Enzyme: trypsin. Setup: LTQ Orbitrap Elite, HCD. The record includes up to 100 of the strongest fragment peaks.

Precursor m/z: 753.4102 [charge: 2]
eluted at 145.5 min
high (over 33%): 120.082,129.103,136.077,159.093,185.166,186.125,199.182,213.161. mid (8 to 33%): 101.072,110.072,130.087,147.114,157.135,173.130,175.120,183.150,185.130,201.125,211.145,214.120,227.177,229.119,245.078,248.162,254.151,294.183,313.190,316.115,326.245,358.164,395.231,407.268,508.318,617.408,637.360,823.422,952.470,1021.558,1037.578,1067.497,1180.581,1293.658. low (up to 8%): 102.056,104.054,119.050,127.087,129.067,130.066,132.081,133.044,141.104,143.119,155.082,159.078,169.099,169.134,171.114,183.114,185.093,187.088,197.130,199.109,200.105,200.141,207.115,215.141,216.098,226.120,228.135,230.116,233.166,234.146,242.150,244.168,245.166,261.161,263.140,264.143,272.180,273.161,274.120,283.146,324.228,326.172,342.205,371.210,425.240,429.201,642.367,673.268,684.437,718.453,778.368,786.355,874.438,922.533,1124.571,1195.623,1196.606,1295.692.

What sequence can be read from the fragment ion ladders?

Precursor m/z = 753.4102, charge = 2+, neutral mass = 1504.806 Da.

From a start of water plus a proton (19.018), the y ions read from the C-terminal end:
y1 147.114: +128.096 = K
y2 248.162: +101.048 = T
y3 395.231: +147.069 = F
y4 508.318: +113.087 = L/I
y5 637.360: +129.042 = E
y? 823.422: +186.062 = maybe W, or A + D, or E + G; order not shown
y? 952.470: +129.048 = E
y? 1067.497: +115.027 = D
y? 1180.581: +113.084 = L/I
y? 1293.658: +113.077 = L/I
What is left from the last y ion to MH+: 212.16 = maybe L/I + V; order not shown

Reading the b ions from the N-terminus, with a proton (1.007) as the start:
b2 213.161: +212.154 = maybe L/I + V; order not shown
b3 326.245: +113.084 = L/I

Result: {212.154}LLDE{186.062}ELFTK, incomplete where a mass is shown. L is written for L/I.

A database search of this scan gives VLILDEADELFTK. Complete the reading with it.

212.154: VL, 212.152 by calculation
186.062: AD, 186.064 by calculation
The whole peptide comes to 1504.802 Da, against 1504.806 measured.

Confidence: almost certain, 99%
Fragment ions: 102.056 (E immonium); 120.082 (F immonium); 129.103 (y1-H2O); 130.087 (y1-NH3); 147.114 (y1); 185.166 (a2); 213.161 (b2); 248.162 (y2); 316.115 (DEA internal); 326.245 (b3); 342.205 (ILD internal); 358.164 (LDE internal); 395.231 (y3); 429.201 (LDEA internal); 508.318 (y4); 637.360 (y5); 823.422 (y7); 952.470 (y8); 1067.497 (y9); 1180.581 (y10); 1293.658 (y11)